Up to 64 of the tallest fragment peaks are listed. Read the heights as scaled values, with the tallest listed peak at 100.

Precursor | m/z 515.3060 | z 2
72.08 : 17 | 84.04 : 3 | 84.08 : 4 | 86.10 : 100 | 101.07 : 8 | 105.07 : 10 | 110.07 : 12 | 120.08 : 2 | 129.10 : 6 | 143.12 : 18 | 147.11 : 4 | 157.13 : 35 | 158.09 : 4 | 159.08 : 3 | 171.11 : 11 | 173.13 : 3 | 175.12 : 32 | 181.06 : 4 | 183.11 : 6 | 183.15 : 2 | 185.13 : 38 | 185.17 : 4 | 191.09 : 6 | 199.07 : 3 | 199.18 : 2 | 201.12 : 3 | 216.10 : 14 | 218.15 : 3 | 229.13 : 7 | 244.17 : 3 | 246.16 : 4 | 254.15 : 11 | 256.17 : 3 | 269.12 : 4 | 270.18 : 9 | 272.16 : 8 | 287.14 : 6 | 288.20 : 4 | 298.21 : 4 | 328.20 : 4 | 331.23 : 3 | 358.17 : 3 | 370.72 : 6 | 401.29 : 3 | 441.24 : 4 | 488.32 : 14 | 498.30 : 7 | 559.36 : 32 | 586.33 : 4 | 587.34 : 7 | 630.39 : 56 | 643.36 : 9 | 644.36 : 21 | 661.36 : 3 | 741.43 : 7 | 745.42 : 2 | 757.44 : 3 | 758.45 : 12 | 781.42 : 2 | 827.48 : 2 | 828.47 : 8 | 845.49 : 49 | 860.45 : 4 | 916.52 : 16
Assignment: LASQAASLLR
Posterior probability: 99%
Other candidates: none found
Monoisotopic mass: 1028.5978 Da
Cleavages seen: 9 of 9
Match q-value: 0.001
From protein: Large ribosomal subunit protein uL13 (rplM, A0ABY3Z3T1)
Taxon: Streptomyces rimosus
Observed mass: 1028.597 Da
Stretches of unproven order: none
What each peak is: 84.04 [imm Q-NH3], 86.10 [imm L/I], 101.07 [imm Q], 157.13 [a2], 158.09 [y1-NH3], 159.08 [AS internal], 173.13 [SL-CO internal], 175.12 [y1], 183.11 [SL-H2O internal], 185.13 [b2], 201.12 [SL internal], 216.10 [SQ internal], 244.17 [a3], 254.15 [b3-H2O], 269.12 [ASQ-H2O internal], 272.16 [b3], 287.14 [ASQ internal], 288.20 [y2], 358.17 [ASQA internal], 370.72 [y7-H2O++], 401.29 [y3], 488.32 [y4], 559.36 [y5], 630.39 [y6], 741.43 [y7-NH3], 758.45 [y7], 827.48 [y8-H2O], 845.49 [y8], 916.52 [y9]

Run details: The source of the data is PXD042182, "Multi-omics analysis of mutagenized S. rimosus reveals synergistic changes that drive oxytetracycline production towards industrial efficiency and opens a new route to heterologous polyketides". The sample was sourced from Streptomyces rimosus subsp. rimosus. Recorded for this sample: material: cells. The protease here was trypsin. Instrument = Q Exactive HF. Peaks come from MaxQuant's processed lists, in which most multiply charged fragments are given as 1+.